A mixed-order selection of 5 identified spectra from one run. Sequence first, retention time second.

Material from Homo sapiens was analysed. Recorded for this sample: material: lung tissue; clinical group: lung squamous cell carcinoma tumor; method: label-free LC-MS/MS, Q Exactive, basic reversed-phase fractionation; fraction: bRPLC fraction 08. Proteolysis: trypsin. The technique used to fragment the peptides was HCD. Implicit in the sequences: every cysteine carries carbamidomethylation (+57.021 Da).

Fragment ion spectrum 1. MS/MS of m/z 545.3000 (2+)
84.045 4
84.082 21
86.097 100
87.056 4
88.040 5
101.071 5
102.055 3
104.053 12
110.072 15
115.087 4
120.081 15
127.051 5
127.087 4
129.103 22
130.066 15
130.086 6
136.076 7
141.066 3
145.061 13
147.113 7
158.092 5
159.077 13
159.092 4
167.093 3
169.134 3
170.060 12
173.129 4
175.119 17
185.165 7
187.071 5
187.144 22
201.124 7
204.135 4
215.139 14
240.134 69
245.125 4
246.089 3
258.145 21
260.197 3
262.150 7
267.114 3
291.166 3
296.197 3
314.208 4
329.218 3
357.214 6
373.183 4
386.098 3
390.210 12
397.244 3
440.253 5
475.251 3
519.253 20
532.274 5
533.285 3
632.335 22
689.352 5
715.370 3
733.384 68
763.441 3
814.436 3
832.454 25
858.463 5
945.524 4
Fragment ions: 175.119 = y1 +R, 262.150 = y2 +S, 390.210 = y3 +Q, 519.253 = y4 +E, 632.335 = y5 +L, 733.384 = y6 +T, 832.454 = y7 +V, 145.061 = b1 +[+43.0058]-T, 258.145 = b2 +L, 357.214 = b3 +V, 158.092 = y1-NH3, 245.125 = y2-NH3, 373.183 = y3-NH3, 715.370 = y6-H2O, 814.436 = y7-H2O, 240.134 = b2-H2O, 440.253 = b4-H2O, 329.218 = a3, 173.129 = int(VT-CO), 187.144 = int(TL-CO), 201.124 = int(VT), 215.139 = int(TL), 296.197 = int(LVT-H2O), 314.208 = int(LVT), 84.045 = immonium E-H2O, 86.097 = immonium L/I, 101.071 = immonium Q, 102.055 = immonium E
Candidate: [+43.0058]-TLVTLEQSR [99%]
RT (min): 37.5

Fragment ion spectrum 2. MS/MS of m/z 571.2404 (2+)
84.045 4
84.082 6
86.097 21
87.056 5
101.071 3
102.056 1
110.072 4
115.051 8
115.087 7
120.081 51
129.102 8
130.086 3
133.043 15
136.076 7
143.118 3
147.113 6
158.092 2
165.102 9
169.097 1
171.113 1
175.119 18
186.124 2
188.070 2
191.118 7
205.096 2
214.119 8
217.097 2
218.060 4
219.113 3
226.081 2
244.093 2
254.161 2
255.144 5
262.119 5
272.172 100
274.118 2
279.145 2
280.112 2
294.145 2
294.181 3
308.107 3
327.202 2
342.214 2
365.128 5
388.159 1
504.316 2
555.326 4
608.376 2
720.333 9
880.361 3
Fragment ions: 175.119 = y1 +R, 272.172 = y2 +P, 720.333 = y6, 880.361 = y7 +C, 115.051 = b1 +[+43.0058]-A, 262.119 = b2 +F, 158.092 = y1-NH3, 254.161 = y2-H2O, 255.144 = y2-NH3, 87.056 = a1, 205.096 = int(GF), 218.060 = int(CG), 280.112 = int(FC-CO), 308.107 = int(FC), 365.128 = int(FCG), 84.045 = immonium E-H2O, 102.056 = immonium E, 120.081 = immonium F, 133.043 = immonium C(cam)
Candidate: [+43.0058]-AFCGFEDPR [99%]
RT (min): 44.7

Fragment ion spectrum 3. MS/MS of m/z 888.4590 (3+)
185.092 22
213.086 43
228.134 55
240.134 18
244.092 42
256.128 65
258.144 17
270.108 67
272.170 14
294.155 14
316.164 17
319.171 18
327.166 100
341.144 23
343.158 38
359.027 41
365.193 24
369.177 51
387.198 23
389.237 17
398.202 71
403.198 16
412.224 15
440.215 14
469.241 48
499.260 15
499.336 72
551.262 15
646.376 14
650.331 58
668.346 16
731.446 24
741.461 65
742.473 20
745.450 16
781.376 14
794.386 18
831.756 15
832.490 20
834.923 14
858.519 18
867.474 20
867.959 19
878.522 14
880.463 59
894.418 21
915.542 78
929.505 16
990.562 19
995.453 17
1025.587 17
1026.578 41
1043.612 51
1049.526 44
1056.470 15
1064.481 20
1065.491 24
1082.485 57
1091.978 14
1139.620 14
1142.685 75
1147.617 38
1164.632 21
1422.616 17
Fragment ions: 389.237 = y3 +LEK, 646.376 = y5 +EK, 745.450 = y6 +V, 858.519 = y7 +L, 915.542 = y8 +G, 1043.612 = y9 +Q, 1142.685 = y10 +V, 228.134 = b2 +[+43.0058]-AL, 365.193 = b3 +H, 551.262 = b5 +EG, 650.331 = b6 +V, 794.386 = b8 +GS, 995.453 = b11 +GSG, 1082.485 = b12 +S, 1422.616 = b16, 258.144 = y2-H2O, 1025.587 = y9-H2O, 1026.578 = y9-NH3, 1064.481 = b12-H2O, 894.418 = b20-H2O^2+, 1065.491 = b23-NH3^2+, 244.092 = int(DGA), 270.108 = int(PDG), 341.144 = int(PDGA), 343.158 = int(EGVG), 440.215 = int(PDGAV)
Candidate: [+43.0058]-ALHEGVGSGSGSPDGAVVQGLVEKLEK [99%]
RT (min): 47.8

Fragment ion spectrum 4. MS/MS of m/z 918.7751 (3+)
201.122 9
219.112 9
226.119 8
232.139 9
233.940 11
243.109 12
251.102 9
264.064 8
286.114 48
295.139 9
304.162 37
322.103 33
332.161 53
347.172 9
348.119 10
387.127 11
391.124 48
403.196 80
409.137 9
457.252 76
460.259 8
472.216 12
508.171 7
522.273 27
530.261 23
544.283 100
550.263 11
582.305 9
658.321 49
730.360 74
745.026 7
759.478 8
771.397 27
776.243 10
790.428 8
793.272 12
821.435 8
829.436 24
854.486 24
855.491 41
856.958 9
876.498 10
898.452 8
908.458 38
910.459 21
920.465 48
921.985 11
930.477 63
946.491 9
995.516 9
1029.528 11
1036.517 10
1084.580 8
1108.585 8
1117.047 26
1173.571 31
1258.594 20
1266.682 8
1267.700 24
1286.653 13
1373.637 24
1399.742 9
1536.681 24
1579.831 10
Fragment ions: 304.162 = y2 +ER, 530.261 = y4 +PE, 658.321 = y6 +GA, 771.397 = y7 +L, 908.458 = y8 +H, 1036.517 = y9 +Q, 1173.571 = y10 +H, 1286.653 = y11 +L, 1399.742 = y12 +I, 821.435 = y14^2+ +NK, 856.958 = y15^2+ +A, 1117.047 = y19^2+, 322.103 = b2 +[+43.0058]-DY, 409.137 = b3 +S, 391.124 = b3-H2O, 226.119 = int(GAP)
Candidate: [+43.0058]-DYSLDEFEANKILHQHLGAPEER [99%]
RT (min): 42.0

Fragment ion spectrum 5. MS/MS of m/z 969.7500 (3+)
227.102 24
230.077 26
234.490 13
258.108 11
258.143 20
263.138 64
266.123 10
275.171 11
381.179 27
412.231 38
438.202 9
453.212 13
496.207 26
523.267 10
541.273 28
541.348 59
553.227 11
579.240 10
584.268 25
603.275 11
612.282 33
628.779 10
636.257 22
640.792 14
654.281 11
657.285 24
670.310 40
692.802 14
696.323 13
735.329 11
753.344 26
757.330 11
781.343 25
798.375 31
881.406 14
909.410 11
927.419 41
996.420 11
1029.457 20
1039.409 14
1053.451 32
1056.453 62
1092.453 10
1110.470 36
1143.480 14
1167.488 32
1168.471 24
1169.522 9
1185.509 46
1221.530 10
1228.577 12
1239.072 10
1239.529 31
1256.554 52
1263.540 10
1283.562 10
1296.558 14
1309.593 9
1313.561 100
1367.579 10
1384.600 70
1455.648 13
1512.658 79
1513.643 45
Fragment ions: 275.171 = y2 +QK, 412.231 = y3 +H, 541.273 = y4 +E, 670.310 = y5 +E, 798.375 = y6 +Q, 927.419 = y7 +E, 1056.453 = y8 +E, 1185.509 = y9 +E, 1256.554 = y10 +A, 628.779 = y10^2+, 1313.561 = y11 +G, 657.285 = y11^2+, 1384.600 = y12 +A, 692.802 = y12^2+, 1455.648 = y13 +A, 1512.658 = y14 +G, 230.077 = b2 +[+43.0058]-EG, 1053.451 = b10, 1168.471 = b11 +D, 258.143 = y2-NH3, 523.267 = y4-H2O, 781.343 = y6-NH3, 909.410 = y7-H2O, 1167.488 = y9-H2O, 1367.579 = y12-NH3, 227.102 = int(PE), 258.108 = int(EQ), 266.123 = int(HQ), 381.179 = int(PGPE), 496.207 = int(PGPED)
Candidate: [+43.0058]-EGPGPEDTVQDNLGAAGAEEEQEEHQK [90%]
RT (min): 28.4